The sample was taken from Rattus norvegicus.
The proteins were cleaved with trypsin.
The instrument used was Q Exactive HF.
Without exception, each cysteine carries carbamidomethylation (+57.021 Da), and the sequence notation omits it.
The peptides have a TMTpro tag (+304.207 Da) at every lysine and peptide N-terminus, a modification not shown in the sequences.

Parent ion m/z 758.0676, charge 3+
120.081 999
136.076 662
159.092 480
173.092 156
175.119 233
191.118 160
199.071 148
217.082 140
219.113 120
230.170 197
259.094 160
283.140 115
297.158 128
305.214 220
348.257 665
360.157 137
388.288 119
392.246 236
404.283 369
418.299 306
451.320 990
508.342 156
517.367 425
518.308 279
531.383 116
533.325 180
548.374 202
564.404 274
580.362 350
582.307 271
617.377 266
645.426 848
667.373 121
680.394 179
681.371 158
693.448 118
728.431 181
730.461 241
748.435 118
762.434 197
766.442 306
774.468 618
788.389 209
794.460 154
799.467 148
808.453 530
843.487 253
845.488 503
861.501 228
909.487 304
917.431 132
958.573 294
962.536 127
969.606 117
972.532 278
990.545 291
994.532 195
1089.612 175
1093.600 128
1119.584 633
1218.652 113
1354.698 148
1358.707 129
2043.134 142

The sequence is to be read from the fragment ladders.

Precursor neutral mass is 2271.181 Da (m/z 758.0676, charge state 3+).

For the y series, read from the C-terminus and start from water plus a proton (19.018):
y1 175.119: +156.101 = R
y 582.307: +407.188 = an unread stretch
y 681.371: +99.064 = V
y 794.460: +113.089 = L/I
y 909.487: +115.027 = D
From the last y ion up to MH+: 1362.70 = an unread stretch

b-ion ladder, read starting at the N-terminus, from a single proton (1.007):
b1 404.283: +403.276 = V with the terminal +304.21
b2 517.367: +113.084 = L/I
b3 645.426: +128.059 = Q
b4 774.468: +129.042 = E
b5 861.501: +87.033 = S
b6 990.545: +129.044 = E
b7 1119.584: +129.039 = E

Joining the ladders at b 1119.584 and y 909.487: 244.12 = possibly F + P, or L/I + M (order not shown)

Reading, N- to C-terminus: VLQESEE<244.12>DLV<407.188>R (unresolved stretches are given as masses). Each L may be isoleucine.

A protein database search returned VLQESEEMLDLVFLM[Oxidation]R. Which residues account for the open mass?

ML accounts for the 244.12 gap (calc. 244.125).
FLM[Oxidation] accounts for the 407.188 gap (calc. 407.188).
Its calculated mass is 2271.182 Da, and the precursor gives 2271.181.

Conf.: 99%
Fragment matches:
* 175.119 = y1
* 582.307 = y4
* 681.371 = y5
* 794.460 = y6
* 909.487 = y7
* 404.283 = b1
* 517.367 = b2
* 645.426 = b3
* 774.468 = b4
* 861.501 = b5
* 990.545 = b6
* 1119.584 = b7
* 518.308 = y4-CH4SO
* 617.377 = y5-CH4SO
* 730.461 = y6-CH4SO
* 845.488 = y7-CH4SO
* 958.573 = y8-CH4SO
* 1089.612 = y9-CH4SO
* 1218.652 = y10-CH4SO
* 843.487 = b5-H2O
* 972.532 = b6-H2O
* 360.157 = internal MLD
* 120.081 = imm. F
* 305.214 = tag ion